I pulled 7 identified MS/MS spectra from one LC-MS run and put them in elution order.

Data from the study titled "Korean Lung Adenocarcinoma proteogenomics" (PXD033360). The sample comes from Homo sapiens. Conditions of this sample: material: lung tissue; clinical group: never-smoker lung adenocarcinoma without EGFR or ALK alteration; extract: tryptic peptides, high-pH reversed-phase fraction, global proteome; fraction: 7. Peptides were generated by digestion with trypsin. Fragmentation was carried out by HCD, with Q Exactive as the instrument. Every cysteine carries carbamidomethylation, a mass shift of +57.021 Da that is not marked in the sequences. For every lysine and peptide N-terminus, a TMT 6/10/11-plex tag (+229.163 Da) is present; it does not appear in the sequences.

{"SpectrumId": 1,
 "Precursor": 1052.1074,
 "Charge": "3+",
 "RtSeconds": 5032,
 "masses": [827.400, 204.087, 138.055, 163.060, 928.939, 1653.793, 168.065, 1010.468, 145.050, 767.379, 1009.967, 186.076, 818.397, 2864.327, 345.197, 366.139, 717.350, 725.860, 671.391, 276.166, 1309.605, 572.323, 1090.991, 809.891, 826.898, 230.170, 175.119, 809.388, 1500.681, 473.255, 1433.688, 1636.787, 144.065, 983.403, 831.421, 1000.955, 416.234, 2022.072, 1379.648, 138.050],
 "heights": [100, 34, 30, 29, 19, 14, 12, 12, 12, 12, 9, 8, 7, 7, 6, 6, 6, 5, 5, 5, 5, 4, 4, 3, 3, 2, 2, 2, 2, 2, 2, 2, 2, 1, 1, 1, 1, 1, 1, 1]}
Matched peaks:
- 175.119: y1 +R
- 276.166: y2 +T
- 345.197: b1 +D
- 416.234: b2 +A
- 473.255: b3 +G
- 572.323: b4 +V
- 671.391: b5 +V
- 831.421: b6 +C
- 138.055: HexNAc fragment oxonium
- 144.065: HexNAc fragment oxonium
- 168.065: HexNAc-2H2O oxonium
- 186.076: HexNAc-H2O oxonium
- 204.087: HexNAc oxonium
- 366.139: HexHexNAc oxonium
- 725.860: Y0(2+)
- 827.400: Y1(2+)
- 928.939: Y2(2+)
- 1009.967: Y3(2+)
- 1090.991: Y4(2+)
- 1653.793: Y1
- 230.170: cleaved tag
- 1010.468: Y3(2+)+i
What it could be:
* DAGVVCTN(+1702.58)ETR as its M+1 isotope: 90%
PTMs: an N-glycan of composition HexNAc2Hex8 on N8 | Organism: Homo sapiens

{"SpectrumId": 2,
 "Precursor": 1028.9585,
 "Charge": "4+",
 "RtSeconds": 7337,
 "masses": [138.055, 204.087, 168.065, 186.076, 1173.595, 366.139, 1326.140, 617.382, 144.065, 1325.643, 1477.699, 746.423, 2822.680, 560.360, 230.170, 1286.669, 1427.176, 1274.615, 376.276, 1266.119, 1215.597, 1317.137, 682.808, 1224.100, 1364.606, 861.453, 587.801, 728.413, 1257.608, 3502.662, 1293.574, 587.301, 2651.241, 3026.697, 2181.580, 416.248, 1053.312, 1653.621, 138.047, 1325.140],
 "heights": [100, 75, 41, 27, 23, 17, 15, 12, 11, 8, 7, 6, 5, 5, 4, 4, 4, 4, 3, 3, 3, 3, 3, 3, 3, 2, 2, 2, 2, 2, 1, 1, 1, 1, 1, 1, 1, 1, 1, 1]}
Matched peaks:
- 376.276: y1 +K
- 560.360: y3 +PS
- 617.382: y4 +G
- 746.423: y5 +E
- 861.453: y6 +D
- 1173.595: y9 +PSQ
- 587.301: y9(2+)
- 1286.669: y10 +L
- 416.248: b1 +W
- 1274.615: b9
- 728.413: y5-H2O
- 138.055: HexNAc fragment oxonium
- 144.065: HexNAc fragment oxonium
- 168.065: HexNAc-2H2O oxonium
- 186.076: HexNAc-H2O oxonium
- 204.087: HexNAc oxonium
- 366.139: HexHexNAc oxonium
- 1224.100: Y0(2+)
- 1325.643: Y1(2+)
- 1427.176: Y2(2+)
- 230.170: cleaved tag
- 587.801: y9(2+)+i
- 1326.140: Y1(2+)+i
What it could be:
* WN(+1663.61)NTGCQALPSQDEGPSK as its M+2 isotope: 90%
PTMs: an N-glycan of composition HexNAc5Hex4 on N2 | Organism: Homo sapiens

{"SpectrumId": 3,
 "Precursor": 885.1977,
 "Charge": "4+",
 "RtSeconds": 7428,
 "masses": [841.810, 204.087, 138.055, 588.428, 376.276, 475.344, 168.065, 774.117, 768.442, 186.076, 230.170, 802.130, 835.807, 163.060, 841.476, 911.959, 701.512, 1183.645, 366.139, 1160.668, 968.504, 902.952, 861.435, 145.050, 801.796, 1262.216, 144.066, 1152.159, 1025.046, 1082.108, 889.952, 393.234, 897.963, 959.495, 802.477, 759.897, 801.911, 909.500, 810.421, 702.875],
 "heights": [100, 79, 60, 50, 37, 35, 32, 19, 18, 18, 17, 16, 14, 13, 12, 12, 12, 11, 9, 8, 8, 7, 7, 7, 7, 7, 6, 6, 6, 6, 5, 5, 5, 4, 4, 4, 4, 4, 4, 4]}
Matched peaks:
- 376.276: y1 +K
- 475.344: y2 +V
- 588.428: y3 +L
- 701.512: y4 +I
- 393.234: b1 +Y
- 702.875: b11(2+)
- 759.897: b12(2+) +N
- 810.421: b13(2+) +T
- 801.911: b13-NH3(2+)
- 138.055: HexNAc fragment oxonium
- 144.066: HexNAc fragment oxonium
- 168.065: HexNAc-2H2O oxonium
- 186.076: HexNAc-H2O oxonium
- 204.087: HexNAc oxonium
- 366.139: HexHexNAc oxonium
- 774.117: Y0(3+)
- 841.810: Y1(3+)
- 909.500: Y2(3+)
- 1160.668: Y0(2+)
- 1262.216: Y1(2+)
- 230.170: cleaved tag
What it could be:
* YTGTRPSNLAN(+1216.42)NTILVK as its M+1 isotope: 90%
PTMs: an N-glycan of composition HexNAc2Hex5 on N11

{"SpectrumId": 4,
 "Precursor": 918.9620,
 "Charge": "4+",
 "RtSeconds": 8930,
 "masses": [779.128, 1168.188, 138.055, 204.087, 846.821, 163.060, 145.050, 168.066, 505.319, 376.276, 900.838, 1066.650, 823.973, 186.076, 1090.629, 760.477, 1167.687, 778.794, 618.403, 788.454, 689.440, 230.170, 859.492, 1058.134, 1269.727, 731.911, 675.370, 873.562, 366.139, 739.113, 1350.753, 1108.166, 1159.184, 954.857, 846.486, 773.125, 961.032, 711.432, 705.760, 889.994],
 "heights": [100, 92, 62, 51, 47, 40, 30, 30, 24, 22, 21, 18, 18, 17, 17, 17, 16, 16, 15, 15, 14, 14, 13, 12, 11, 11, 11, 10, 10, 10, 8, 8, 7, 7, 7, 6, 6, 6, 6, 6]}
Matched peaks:
- 376.276: y1 +K
- 505.319: y2 +E
- 618.403: y3 +L
- 689.440: y4 +A
- 760.477: y5 +A
- 873.562: y6 +L
- 138.055: HexNAc fragment oxonium
- 168.066: HexNAc-2H2O oxonium
- 186.076: HexNAc-H2O oxonium
- 204.087: HexNAc oxonium
- 366.139: HexHexNAc oxonium
- 711.432: Y0(3+)
- 779.128: Y1(3+)
- 846.821: Y2(3+)
- 900.838: Y3(3+)
- 954.857: Y4(3+)
- 1066.650: Y0(2+)
- 1168.188: Y1(2+)
- 1269.727: Y2(2+)
- 1350.753: Y3(2+)
- 230.170: cleaved tag
What it could be:
* N(+1540.53)STKQEILAALEK: 90%
PTMs: an N-glycan of composition HexNAc2Hex7 on N1 | Precursor mass error: +2.3 ppm | Organism: Homo sapiens

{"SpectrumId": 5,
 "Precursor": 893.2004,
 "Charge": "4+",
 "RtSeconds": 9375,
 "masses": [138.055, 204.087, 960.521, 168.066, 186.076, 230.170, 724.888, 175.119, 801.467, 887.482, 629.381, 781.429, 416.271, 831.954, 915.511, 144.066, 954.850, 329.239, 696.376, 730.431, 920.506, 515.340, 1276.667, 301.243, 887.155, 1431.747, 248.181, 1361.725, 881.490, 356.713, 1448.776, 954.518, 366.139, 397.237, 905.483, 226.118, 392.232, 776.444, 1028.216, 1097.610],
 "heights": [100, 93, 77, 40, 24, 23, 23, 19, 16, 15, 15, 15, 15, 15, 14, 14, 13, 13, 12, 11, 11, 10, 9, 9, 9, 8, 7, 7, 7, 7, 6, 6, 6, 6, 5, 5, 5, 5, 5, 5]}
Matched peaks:
- 175.119: y1 +R
- 397.237: y6(2+)
- 696.376: y11(2+)
- 1448.776: y12 +G
- 724.888: y12(2+)
- 781.429: y13(2+) +L
- 831.954: y14(2+) +T
- 881.490: y15(2+) +V
- 329.239: b1 +V
- 416.271: b2 +S
- 515.340: b3 +V
- 629.381: b4 +N
- 730.431: b5 +T
- 801.467: b6 +A
- 915.511: b7 +N
- 776.444: y6-NH3
- 905.483: y7-NH3
- 1431.747: y12-NH3
- 1097.610: b9-H2O
- 301.243: a1
- 138.055: HexNAc fragment oxonium
- 144.066: HexNAc fragment oxonium
- 168.066: HexNAc-2H2O oxonium
- 186.076: HexNAc-H2O oxonium
- 204.087: HexNAc oxonium
- 366.139: HexHexNAc oxonium
- 960.521: Y1(3+)
- 1028.216: Y2(3+)
- 226.118: int(PQ)
- 230.170: cleaved tag
What it could be:
* VSVNTAN(+892.32)VTLGPQLMEVTVYRR as its M+1 isotope: 90%
PTMs: an N-glycan of composition HexNAc2Hex3 on N7 | Organism: Homo sapiens

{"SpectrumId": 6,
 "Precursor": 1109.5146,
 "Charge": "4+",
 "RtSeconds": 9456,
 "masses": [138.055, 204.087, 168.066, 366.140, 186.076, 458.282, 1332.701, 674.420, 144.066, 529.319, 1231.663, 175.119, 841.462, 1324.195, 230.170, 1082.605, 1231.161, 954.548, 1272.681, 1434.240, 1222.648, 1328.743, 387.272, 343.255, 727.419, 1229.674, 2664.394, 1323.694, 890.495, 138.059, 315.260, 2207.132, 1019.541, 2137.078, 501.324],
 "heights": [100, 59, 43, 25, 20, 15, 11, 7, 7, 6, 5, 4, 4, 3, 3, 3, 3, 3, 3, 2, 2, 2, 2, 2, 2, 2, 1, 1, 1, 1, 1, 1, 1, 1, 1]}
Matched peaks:
- 175.119: y1 +R
- 387.272: y3 +LV
- 674.420: y6 +STV
- 890.495: y8 +TD
- 1019.541: y9 +E
- 343.255: b1 +L
- 458.282: b2 +D
- 529.319: b3 +A
- 727.419: b5 +PT
- 841.462: b6 +N
- 954.548: b7 +L
- 1082.605: b8 +Q
- 1229.674: b9 +F
- 1328.743: b10 +V
- 315.260: a1
- 501.324: a3
- 138.055: HexNAc fragment oxonium
- 144.066: HexNAc fragment oxonium
- 168.066: HexNAc-2H2O oxonium
- 186.076: HexNAc-H2O oxonium
- 204.087: HexNAc oxonium
- 366.140: HexHexNAc oxonium
- 1231.161: Y0(2+)
- 1332.701: Y1(2+)
- 1434.240: Y2(2+)
- 2664.394: Y1
- 230.170: cleaved tag
- 1231.663: Y0(2+)+i
What it could be:
* LDAPTNLQFVNETDSTVLVR plus an N-glycan near 1972 Da; its composition is open, taking the precursor as the M+2 isotope peak: 90%

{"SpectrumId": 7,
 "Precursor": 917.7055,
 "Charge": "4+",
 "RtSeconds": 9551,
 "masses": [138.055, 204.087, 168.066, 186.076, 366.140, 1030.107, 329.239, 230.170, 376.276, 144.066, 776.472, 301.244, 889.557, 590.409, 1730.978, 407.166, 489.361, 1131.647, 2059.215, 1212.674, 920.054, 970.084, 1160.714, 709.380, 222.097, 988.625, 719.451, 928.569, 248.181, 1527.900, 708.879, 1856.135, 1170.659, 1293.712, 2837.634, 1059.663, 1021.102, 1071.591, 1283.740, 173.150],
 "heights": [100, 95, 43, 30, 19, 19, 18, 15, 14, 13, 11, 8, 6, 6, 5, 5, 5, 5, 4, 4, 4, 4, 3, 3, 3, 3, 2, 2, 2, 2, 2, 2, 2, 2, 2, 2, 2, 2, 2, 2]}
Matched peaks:
- 376.276: y1 +K
- 489.361: y2 +L
- 590.409: y3 +T
- 719.451: y4 +E
- 776.472: y5 +G
- 889.557: y6 +L
- 988.625: y7 +V
- 1059.663: y8 +A
- 1160.714: y9 +T
- 1527.900: y13
- 329.239: b1 +V
- 301.244: a1
- 138.055: HexNAc fragment oxonium
- 144.066: HexNAc fragment oxonium
- 168.066: HexNAc-2H2O oxonium
- 186.076: HexNAc-H2O oxonium
- 204.087: HexNAc oxonium
- 366.140: HexHexNAc oxonium
- 928.569: Y0(2+)
- 1030.107: Y1(2+)
- 1131.647: Y2(2+)
- 1212.674: Y3(2+)
- 1856.135: Y0
- 2059.215: Y1
- 230.170: cleaved tag
What it could be:
* VPGNVTAVLGETLK, glycosylated (about 1810 Da of glycan, composition uncertain), taking the precursor as the M+2 isotope peak: 90%